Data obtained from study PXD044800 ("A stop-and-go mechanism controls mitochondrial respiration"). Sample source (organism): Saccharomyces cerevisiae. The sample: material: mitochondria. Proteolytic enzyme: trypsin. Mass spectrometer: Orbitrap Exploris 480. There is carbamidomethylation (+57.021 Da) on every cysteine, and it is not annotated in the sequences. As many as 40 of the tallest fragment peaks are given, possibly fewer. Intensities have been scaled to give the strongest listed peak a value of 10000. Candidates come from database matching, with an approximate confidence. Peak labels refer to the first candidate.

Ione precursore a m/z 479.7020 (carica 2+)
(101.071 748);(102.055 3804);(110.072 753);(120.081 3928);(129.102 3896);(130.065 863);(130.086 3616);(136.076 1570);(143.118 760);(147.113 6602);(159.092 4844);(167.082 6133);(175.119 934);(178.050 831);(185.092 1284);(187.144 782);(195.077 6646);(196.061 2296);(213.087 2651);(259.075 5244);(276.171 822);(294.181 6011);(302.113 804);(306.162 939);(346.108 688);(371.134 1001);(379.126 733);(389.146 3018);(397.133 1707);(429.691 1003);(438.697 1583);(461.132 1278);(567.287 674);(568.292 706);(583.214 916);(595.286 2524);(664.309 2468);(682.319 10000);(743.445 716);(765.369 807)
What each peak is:
- a1, 102.055
- immonium F, 120.081
- y1-H2O, 129.102
- y1-NH3, 130.086
- y1, 147.113
- immonium W, 159.092
- b2-CH4SO, 213.087
- b2-H2O, 259.075
- y2-H2O, 276.171
- y2, 294.181
- internal DW, 302.113
- b3-H2O, 346.108
- internal SDW-H2O, 371.134
- internal SDW, 389.146
- b4-H2O, 461.132
- y4, 595.286
- y5-H2O, 664.309
- y5, 682.319
ID: EM[+15.9949]SDWFK
ID confidence: confident
Elemental formula: C43H59N9O14S
Error: -0.8 ppm
Share of listed intensity explained: 65%
Species: Saccharomyces cerevisiae
Observed mass: 957.389 Da
Stretches of unproven order: E1-M2, D4-W5